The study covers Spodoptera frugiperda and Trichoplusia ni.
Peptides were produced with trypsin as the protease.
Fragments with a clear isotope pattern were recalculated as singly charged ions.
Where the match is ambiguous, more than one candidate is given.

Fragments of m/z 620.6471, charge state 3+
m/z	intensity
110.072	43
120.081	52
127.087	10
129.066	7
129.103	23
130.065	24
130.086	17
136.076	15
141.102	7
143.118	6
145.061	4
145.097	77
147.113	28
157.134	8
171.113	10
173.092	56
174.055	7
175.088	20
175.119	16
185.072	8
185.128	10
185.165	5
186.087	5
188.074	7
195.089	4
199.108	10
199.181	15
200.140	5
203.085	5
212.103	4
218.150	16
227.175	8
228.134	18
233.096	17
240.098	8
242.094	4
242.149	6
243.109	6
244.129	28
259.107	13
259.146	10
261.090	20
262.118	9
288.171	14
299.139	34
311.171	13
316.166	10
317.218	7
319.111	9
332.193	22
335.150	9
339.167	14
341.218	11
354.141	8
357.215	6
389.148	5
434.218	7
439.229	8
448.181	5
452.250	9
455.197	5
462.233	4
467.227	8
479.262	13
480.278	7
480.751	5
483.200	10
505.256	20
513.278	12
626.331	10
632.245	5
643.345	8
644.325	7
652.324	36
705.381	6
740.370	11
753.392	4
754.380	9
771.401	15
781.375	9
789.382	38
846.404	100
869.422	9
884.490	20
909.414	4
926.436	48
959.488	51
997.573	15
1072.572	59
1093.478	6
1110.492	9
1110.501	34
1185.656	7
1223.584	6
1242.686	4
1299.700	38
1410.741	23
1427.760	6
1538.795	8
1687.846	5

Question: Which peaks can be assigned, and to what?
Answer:
- 175.119: y1
- 335.150: y2
- 434.218: y3
- 505.256: y4
- 652.324: y5
- 789.382: y6
- 846.404: y7
- 959.488: y8
- 1072.572: y9
- 1185.656: y10
- 1242.686: y11
- 1299.700: y12
- 1427.760: y13
- 1687.846: y15
- 173.092: b2
- 1410.741: y13-NH3
- 1538.795: y14-H2O
- 145.097: a2
- 143.118: int(GI-CO)
- 171.113: int(GI)
- 186.087: int(QG)
- 195.089: int(GH)
- 199.181: int(IL-CO)
- 203.085: int(AM)
- 227.175: int(IL)
- 228.134: int(GGI)
- 233.096: int(ME-CO)
- 243.109: int(QGG)
- 261.090: int(ME)
- 341.218: int(GGIL)
- 389.148: int(MEQ)
- 110.072: imm H
- 120.081: imm F

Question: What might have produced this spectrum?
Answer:
* TAMEQGGILLGHFAVC[Carbamidomethyl]R | 99%